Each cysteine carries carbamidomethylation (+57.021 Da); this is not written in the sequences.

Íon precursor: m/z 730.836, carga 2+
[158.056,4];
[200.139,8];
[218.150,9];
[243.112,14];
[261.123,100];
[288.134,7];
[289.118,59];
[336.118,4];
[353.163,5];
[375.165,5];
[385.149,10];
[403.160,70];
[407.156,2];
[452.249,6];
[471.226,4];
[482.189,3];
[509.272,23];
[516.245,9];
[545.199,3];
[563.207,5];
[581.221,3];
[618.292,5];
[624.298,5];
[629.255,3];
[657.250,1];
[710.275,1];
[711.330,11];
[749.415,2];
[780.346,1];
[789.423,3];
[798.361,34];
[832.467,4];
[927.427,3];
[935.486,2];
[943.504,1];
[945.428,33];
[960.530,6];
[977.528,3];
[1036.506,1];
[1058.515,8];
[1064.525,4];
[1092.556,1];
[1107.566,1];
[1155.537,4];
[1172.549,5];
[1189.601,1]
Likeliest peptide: (+26)-DFNLFSSDGYAAK
Reliability: very likely, 85%
Not ruled out: none in contention
Modified residues: an acetaldehyde adduct on the N-terminus
Calculated mass: 1459.6620 Da
Share of listed intensity explained: 82%
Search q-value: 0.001
Peak assignments:
- y2-H2O, 200.14
- y2, 218.15
- a2, 261.12
- b2, 289.12
- DGY internal, 336.12
- a3, 375.17
- b3-H2O, 385.15
- b3, 403.16
- DGYA internal, 407.16
- y4, 452.25
- y5, 509.27
- b4, 516.25
- y6, 624.30
- y7, 711.33
- y8-H2O, 780.35
- y8, 798.36
- y9-H2O, 927.43
- y9, 945.43
- y10, 1058.52
- y11-NH3, 1155.54
- y11, 1172.55

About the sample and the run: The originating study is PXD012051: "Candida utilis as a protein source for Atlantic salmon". Organism: Salmo salar. Proteolytic enzyme: trypsin. MS instrument: Q Exactive.